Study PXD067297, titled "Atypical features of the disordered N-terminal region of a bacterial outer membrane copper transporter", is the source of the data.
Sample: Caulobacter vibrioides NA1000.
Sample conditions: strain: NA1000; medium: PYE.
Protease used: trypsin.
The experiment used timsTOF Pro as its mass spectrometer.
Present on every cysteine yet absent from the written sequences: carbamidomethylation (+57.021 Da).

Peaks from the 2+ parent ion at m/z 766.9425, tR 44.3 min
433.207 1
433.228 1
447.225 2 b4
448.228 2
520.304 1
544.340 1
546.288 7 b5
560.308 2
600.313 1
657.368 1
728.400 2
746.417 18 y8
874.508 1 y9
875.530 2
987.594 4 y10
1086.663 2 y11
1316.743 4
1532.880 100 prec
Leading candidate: FAIDVLKPGGAFVAK (probable, 90%)
Elemental formula: C74H117N17O18
Precursor error: -3.8 ppm
From protein: Ribosomal RNA large subunit methyltransferase E (rlmE, Q9A7V4)
Measured neutral mass: 1531.870 Da
Termini: one end was not made by the enzyme
Order taken from the database: F1-D4, P8-K15